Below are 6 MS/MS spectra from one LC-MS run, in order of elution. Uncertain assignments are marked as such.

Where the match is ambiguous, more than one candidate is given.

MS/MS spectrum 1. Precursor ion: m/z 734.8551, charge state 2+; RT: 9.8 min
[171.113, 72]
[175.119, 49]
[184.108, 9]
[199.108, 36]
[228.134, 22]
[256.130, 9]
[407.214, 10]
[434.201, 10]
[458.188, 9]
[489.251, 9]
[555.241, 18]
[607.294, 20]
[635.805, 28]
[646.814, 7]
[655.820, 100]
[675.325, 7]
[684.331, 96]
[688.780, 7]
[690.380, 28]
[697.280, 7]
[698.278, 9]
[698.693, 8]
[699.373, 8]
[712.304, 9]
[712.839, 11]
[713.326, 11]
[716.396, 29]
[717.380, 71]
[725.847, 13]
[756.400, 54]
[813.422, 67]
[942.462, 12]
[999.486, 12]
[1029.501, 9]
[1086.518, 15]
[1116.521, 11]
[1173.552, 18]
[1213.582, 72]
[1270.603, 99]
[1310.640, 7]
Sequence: TPPSSGEPPK[Carbamidomethyl]SGDR
P(correct): 60%
Next best: TPPSSGEPPKSGD[Carbamidomethyl]R (10%); TPPSSGE[Carbamidomethyl]PPKSGDR (5%); other (25%)
Measured neutral mass: 1467.696 Da
Explained peaks (top candidate): 171.113 (a2), 175.119 (y1), 199.108 (b2), 407.214 (y7²⁺), 434.201 (y4), 458.188 (int. PSSGE), 555.241 (int. PPSSGE), 635.805 (y12²⁺), 675.325 (y13-H2O²⁺), 684.331 (y13²⁺), 725.847 (prec-H2O²⁺), 813.422 (y7), 942.462 (y8), 999.486 (y9), 1086.518 (y10), 1173.552 (y11), 1270.603 (y12)

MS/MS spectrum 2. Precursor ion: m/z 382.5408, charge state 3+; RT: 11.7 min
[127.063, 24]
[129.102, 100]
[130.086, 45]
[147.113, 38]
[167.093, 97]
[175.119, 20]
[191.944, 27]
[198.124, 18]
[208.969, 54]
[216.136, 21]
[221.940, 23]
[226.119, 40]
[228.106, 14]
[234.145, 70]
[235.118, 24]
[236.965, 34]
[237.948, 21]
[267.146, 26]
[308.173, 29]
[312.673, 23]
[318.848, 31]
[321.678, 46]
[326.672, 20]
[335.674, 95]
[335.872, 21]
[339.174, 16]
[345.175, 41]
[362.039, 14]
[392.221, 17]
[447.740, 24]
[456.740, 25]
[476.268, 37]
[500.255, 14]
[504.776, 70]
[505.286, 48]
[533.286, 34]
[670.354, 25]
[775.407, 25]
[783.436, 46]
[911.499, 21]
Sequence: unidentified
Measured neutral mass: 1144.601 Da

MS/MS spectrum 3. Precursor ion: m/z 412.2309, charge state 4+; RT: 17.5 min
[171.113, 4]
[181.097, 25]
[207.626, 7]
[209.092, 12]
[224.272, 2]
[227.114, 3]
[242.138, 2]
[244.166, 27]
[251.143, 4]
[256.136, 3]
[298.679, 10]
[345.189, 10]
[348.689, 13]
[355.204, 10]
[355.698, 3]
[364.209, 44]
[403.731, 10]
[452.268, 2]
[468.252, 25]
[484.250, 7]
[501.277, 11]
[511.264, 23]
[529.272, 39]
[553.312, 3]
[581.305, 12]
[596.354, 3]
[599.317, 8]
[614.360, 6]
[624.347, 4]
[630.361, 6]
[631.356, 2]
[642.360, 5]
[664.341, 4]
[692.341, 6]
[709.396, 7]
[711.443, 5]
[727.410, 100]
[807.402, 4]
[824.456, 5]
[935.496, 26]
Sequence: SRTPSLPT[Dehydrated]PPTREPK
P(correct): 75%
Next best: other (25%)
Measured neutral mass: 1644.894 Da
Explained peaks: 181.097 (int. PT[Dehydrated]), 227.114 (b2-NH3), 244.166 (y2), 256.136 (b5-H2O²⁺), 345.189 (b3), 355.698 (y6-NH3²⁺), 364.209 (y6²⁺), 403.731 (y7-H2O²⁺), 468.252 (b13³⁺), 484.250 (int. PTRE), 501.277 (a5), 511.264 (b5-H2O), 529.272 (b5), 581.305 (int. PPTRE), 614.360 (a6), 624.347 (b6-H2O), 630.361 (y5), 642.360 (b6), 709.396 (y6-H2O), 727.410 (y6), 824.456 (y7)

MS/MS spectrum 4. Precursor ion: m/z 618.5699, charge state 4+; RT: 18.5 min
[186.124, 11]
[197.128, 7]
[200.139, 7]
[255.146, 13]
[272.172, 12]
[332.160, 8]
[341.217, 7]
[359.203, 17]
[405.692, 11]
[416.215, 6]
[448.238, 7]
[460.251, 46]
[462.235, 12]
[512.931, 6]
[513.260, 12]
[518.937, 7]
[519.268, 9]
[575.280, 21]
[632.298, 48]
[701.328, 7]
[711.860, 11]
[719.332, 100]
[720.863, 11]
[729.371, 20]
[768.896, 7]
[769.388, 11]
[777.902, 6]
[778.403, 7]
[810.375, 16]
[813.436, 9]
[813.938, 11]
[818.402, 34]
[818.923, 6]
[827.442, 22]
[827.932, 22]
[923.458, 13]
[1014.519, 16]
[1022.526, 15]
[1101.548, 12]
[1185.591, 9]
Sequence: AKTDHGAEIVYK[Carbamidomethyl]SPVVSGDTSPR
P(correct): 90%
Precursor error: +2.1 ppm
Explained intensity: 85%
Measured neutral mass: 2470.250 Da
Order not shown by the fragments: A1-K2, T3-D4, H5-E8, P22-R23
Explained peaks: 197.128 (int. PV), 200.139 (b2), 255.146 (y2-NH3), 272.172 (y2), 332.160 (b7-H2O²⁺), 359.203 (y3), 405.692 (b8²⁺), 416.215 (b4), 460.251 (y4), 462.235 (b9²⁺), 518.937 (b14³⁺), 519.268 (b14³⁺ M+1), 575.280 (y5), 632.298 (y6), 701.328 (y7-H2O), 719.332 (y7), 720.863 (b13-NH3²⁺), 729.371 (b13²⁺), 768.896 (b14-H2O²⁺), 769.388 (b14-NH3²⁺), 777.902 (b14²⁺), 778.403 (b14²⁺ M+1), 810.375 (b8), 818.402 (y8), 818.923 (b15-NH3²⁺), 827.442 (b15²⁺), 923.458 (b9), 1014.519 (y10), 1022.526 (b10), 1101.548 (y11), 1185.591 (b11)

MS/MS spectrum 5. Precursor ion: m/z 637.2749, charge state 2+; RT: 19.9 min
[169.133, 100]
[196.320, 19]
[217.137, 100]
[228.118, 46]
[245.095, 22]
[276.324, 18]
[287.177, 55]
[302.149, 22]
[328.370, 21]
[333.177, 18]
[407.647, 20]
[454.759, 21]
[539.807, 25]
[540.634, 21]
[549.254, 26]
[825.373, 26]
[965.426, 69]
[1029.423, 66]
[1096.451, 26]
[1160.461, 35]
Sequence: IMGM[Oxidation]EFSEE[Carbamidomethyl]K
P(correct): 65%
Next best: other (35%)
Measured neutral mass: 1272.535 Da
Explained peaks: 217.137 (a2), 302.149 (b3), 333.177 (y2), 549.254 (y4), 825.373 (y6), 965.426 (y8-CH4SO), 1029.423 (y8), 1160.461 (y9)

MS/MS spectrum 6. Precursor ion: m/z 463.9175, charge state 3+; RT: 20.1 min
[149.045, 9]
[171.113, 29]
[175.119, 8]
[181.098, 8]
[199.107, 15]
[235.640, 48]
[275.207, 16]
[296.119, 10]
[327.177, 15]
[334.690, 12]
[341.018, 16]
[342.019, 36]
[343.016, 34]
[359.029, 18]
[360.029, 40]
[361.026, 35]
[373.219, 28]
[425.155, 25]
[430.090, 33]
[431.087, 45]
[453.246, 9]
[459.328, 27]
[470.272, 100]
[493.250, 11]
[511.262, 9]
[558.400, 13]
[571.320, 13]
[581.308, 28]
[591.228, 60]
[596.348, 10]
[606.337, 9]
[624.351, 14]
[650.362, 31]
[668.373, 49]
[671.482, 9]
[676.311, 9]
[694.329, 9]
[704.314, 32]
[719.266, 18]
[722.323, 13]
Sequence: [Carbamidomethyl]-LC[Carbamidomethyl]DSGELVAIKK
P(correct): 30%
Next best: other (70%)
Measured neutral mass: 1388.731 Da
Explained peaks: 171.113 (b1), 275.207 (y2), 459.328 (y4), 558.400 (y5), 671.482 (y6), 719.266 (b6)

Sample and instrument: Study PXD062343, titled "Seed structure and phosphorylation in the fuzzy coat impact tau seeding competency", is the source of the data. Sample source (organism): Homo sapiens. Experimental condition: treatment: GSK3 beta + SAPK4 (MAPK13) + CK1 delta kinases. Peptides were produced with trypsin as the protease. Recorded with HCD fragmentation (instrument: Orbitrap Exploris 480).